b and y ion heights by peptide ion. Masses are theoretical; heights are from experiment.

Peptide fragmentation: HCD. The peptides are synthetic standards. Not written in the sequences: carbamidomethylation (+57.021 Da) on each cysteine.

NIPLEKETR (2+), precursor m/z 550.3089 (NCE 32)
[
175.1190/2 "y1"
228.1343/9 "b2"
267.1557/1 "y4²⁺"
276.1666/9 "y2"
325.1870/1 "b3"
331.6770/1 "y5²⁺"
388.2191/4 "y6²⁺"
405.2092/2 "y3"
436.7455/100 "y7²⁺"
493.2875/2 "y8²⁺"
533.3042/8 "y4"
662.3468/13 "y5"
775.4308/8 "y6"
824.4512/1 "b7"
872.4836/69 "y7"
985.5677/1 "y8"
]

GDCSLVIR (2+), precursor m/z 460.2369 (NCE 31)
[
173.0557/22 "b2"
175.1190/33 "y1"
250.6814/1 "y4²⁺"
288.2030/31 "y2"
333.0863/10 "b3"
374.2127/10 "y6²⁺"
387.2714/54 "y3"
420.1183/1 "b4"
500.3555/57 "y4"
533.2025/2 "b5"
587.3875/100 "y5"
747.4182/50 "y6"
]

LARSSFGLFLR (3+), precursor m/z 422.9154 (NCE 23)
[
175.1190/15 "y1"
218.1394/15 "y3²⁺"
274.6814/8 "y4²⁺"
288.2030/23 "y2"
360.1954/9 "b7²⁺"
435.2714/100 "y3"
515.2936/12 "b5"
541.8089/15 "y9²⁺"
548.3555/15 "y4"
577.3275/43 "y10²⁺"
605.3770/45 "y5"
662.3621/17 "b6"
719.3835/56 "b7"
832.4676/13 "b8"
]

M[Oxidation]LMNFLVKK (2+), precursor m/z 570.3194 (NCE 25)
[
147.1128/22 "y1"
261.1267/14 "b2"
275.2078/18 "y2"
374.2762/6 "y3"
392.1672/9 "b3"
487.3603/4 "y4"
496.8017/8 "y8²⁺"
506.2101/2 "b4"
634.4286/5 "y5"
653.2786/4 "b5"
748.4716/18 "y6"
865.4310/7 "b7"
879.5121/100 "y7"
992.5961/6 "y8"
]

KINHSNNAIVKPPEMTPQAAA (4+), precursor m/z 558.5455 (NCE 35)
[
161.0921/67 "y2"
232.1259/9 "b6³⁺"
232.1292/9 "y3"
242.1863/6 "b2"
347.6852/3 "b6²⁺"
356.2292/3 "b3"
404.7067/19 "b7²⁺"
439.5860/2 "b12³⁺"
440.2252/96 "b8²⁺"
493.2881/9 "b4"
496.7672/51 "b9²⁺"
514.9511/13 "b14³⁺"
546.3015/16 "b10²⁺"
558.6312/37 "b15³⁺"
580.3202/4 "b5"
592.3138/31 "b16³⁺"
610.3489/18 "b11²⁺"
624.6647/11 "b17³⁺"
658.8753/7 "b12²⁺"
667.3509/10 "b18³⁺"
694.3631/11 "b6"
771.9230/17 "b14²⁺"
808.4060/4 "b7"
837.4432/30 "b15²⁺"
879.4431/48 "b8"
887.9670/100 "b16²⁺"
992.5272/14 "b9"
1000.5228/6 "b18²⁺"
1091.5956/25 "b10"
1219.6906/5 "b11"
]

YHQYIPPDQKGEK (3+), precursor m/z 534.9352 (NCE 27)
[
147.1128/3 "y1"
295.1689/4 "y5²⁺"
301.1295/22 "b2"
333.1768/2 "y3"
353.1714/2 "b5²⁺"
401.2087/4 "y7²⁺"
401.6978/4 "b6²⁺"
429.1881/10 "b3"
449.7351/100 "y8²⁺"
461.2718/1 "y4"
587.8088/2 "y10²⁺"
589.3304/4 "y5"
592.2514/40 "b4"
651.8381/7 "y11²⁺"
704.3574/5 "y6"
705.3355/44 "b5"
720.3675/2 "y12²⁺"
728.8464/1 "b12²⁺"
801.4101/39 "y7"
898.4629/44 "y8"
1014.4680/1 "b8"
]

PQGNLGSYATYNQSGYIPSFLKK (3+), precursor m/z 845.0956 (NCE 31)
[
147.1128/14 "y1"
226.1186/26 "b2"
275.2078/10 "y2"
283.1401/8 "b3"
360.2262/4 "y6²⁺"
388.2918/7 "y3"
397.1830/14 "b4"
510.2671/11 "b5"
567.2885/6 "b6"
570.3266/11 "y10²⁺"
622.3923/4 "y5"
654.3206/11 "b7"
719.4450/100 "y6"
817.3839/15 "b8"
832.5291/16 "y7"
888.4210/12 "b9"
989.4687/17 "b10"
1052.6139/28 "y9"
1139.6459/37 "y10"
1152.5320/5 "b11"
1154.5841/6 "y21²⁺"
1267.7045/6 "y11"
1381.7474/11 "y12"
]

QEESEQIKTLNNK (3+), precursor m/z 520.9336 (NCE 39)
[
147.1128/41 "y1"
258.1085/37 "b2"
261.1557/62 "y2"
359.2163/15 "y6²⁺"
375.1987/55 "y3"
415.7584/5 "y7²⁺"
474.1831/13 "b4"
488.2827/48 "y4"
537.2591/18 "b9²⁺"
587.8250/27 "y10²⁺"
589.3304/100 "y5"
603.2256/6 "b5"
717.4254/83 "y6"
830.5094/36 "y7"
958.5680/5 "y8"
]

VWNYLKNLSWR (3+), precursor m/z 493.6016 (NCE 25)
[
175.1190/2 "y1"
224.6188/1 "y3²⁺"
281.1608/1 "y4²⁺"
286.1550/17 "b2"
338.1823/1 "y5²⁺"
361.1983/3 "y2"
400.1979/3 "b3"
402.2298/4 "y6²⁺"
402.7238/2 "b6²⁺"
448.2303/12 "y3"
458.7718/6 "y7²⁺"
459.7452/1 "b7²⁺"
516.2873/1 "b8²⁺"
540.3035/13 "y8²⁺"
559.8033/1 "b9²⁺"
561.3143/4 "y4"
563.2612/2 "b4"
597.3250/100 "y9²⁺"
675.3573/12 "y5"
676.3453/4 "b5"
690.3646/69 "y10²⁺"
803.4523/5 "y6"
804.4403/2 "b6"
916.5363/3 "y7"
918.4832/1 "b7"
1031.5673/1 "b8"
1079.5996/1 "y8"
1193.6426/1 "y9"
]

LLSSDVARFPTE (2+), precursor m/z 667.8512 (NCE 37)
[
148.0604/9 "y1"
227.1754/37 "b2"
249.1081/8 "y2"
314.2074/5 "b3"
346.1609/23 "y3"
410.2216/1 "y7²⁺"
493.2293/10 "y4"
516.2664/2 "b5"
649.3304/13 "y5"
720.3675/35 "y6"
819.4359/46 "y7"
842.4730/8 "b8"
934.4629/21 "y8"
989.5414/2 "b9"
1021.4949/26 "y9"
1108.5270/100 "y10"
1221.6110/9 "y11"
]

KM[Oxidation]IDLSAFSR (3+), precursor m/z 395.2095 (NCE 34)
[
175.1190/45 "y1"
195.1145/2 "b3²⁺"
205.1133/6 "y3²⁺"
240.6319/2 "y4²⁺"
252.6280/3 "b4²⁺"
262.1510/48 "y2"
276.1376/7 "b2"
352.6860/1 "b6²⁺"
389.2217/11 "b3"
409.2194/100 "y3"
480.2565/64 "y4"
504.2487/47 "b4"
505.2548/11 "b9²⁺"
567.2885/35 "y5"
617.3327/13 "b5"
680.3726/1 "y6"
704.3647/2 "b6"
775.4019/1 "b7"
]

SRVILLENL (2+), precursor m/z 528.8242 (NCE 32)
[
132.1019/22 "y1"
244.1404/8 "b2"
246.1448/28 "y2"
285.1921/3 "b5²⁺"
343.2088/6 "b3"
375.1874/2 "y3"
406.2554/2 "b7²⁺"
456.2929/28 "b4"
569.3770/96 "b5"
682.4610/97 "b6"
811.5036/100 "b7"
925.5466/41 "b8"
]

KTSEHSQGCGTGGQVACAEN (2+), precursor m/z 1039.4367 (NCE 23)
[
262.1034/6 "y2"
333.1405/7 "y3"
493.1711/19 "y4"
564.2083/15 "y5"
583.2834/13 "b5"
663.2767/7 "y6"
757.8362/9 "b15²⁺"
793.3548/18 "b16²⁺"
798.3741/14 "b7"
873.3701/28 "b17²⁺"
908.8887/30 "b18²⁺"
973.4100/100 "b19²⁺"
1015.4261/8 "b9"
1173.4954/6 "b11"
1287.5382/7 "b13"
1514.6653/25 "b15"
1585.7024/14 "b16"
]